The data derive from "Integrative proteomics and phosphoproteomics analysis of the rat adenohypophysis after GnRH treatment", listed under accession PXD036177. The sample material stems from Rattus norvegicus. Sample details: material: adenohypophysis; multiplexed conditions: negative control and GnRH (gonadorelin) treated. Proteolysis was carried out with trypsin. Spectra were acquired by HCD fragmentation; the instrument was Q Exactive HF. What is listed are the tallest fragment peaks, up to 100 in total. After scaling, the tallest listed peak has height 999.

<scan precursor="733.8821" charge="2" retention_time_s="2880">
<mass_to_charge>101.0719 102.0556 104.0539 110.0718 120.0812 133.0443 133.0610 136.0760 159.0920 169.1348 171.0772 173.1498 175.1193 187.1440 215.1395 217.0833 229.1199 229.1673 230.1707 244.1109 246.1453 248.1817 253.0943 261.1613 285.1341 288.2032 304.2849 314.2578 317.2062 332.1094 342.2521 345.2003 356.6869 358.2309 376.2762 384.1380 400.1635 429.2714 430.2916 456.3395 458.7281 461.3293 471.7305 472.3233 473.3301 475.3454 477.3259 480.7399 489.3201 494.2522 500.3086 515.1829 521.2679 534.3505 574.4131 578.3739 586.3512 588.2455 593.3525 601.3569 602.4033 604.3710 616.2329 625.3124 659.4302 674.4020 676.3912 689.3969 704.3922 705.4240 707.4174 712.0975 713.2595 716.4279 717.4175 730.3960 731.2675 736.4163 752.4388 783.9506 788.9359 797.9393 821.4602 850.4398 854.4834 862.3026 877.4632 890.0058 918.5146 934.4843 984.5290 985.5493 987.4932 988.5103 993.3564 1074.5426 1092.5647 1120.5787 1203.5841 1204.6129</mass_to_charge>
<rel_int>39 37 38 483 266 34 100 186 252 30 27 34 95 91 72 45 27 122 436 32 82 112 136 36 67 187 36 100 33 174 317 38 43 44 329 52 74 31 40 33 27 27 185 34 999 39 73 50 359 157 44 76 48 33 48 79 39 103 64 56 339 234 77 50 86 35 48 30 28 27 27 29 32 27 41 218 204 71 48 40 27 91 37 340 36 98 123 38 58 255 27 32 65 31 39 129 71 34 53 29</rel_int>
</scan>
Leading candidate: [+229.1629]-QAATEFGWTLN
How sure: 90%
Molecular formula: C64[13C]4H100N15[15N]O20
Theoretical neutral mass: 1465.7404 Da
Precursor mass error: +6.3 ppm
Explained intensity: 20%
Bonds covered: 10 of 10
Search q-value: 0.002
Measured neutral mass: 1465.750 Da
Peptide ends: one end was not made by the enzyme
Residues the ladder does not order: none
Peak identities:
m/z 101.07: immonium Q
m/z 102.06: immonium E
m/z 120.08: immonium F
m/z 133.06: y1
m/z 159.09: immonium W
m/z 229.12: y2-NH3
m/z 230.17: intact tag
m/z 246.15: y2
m/z 358.23: b1
m/z 429.27: b2
m/z 500.31: b3
m/z 601.36: b4
m/z 730.40: b5
m/z 877.46: b6
m/z 934.48: b7
m/z 1120.58: b8
m/z 1203.58: b9-H2O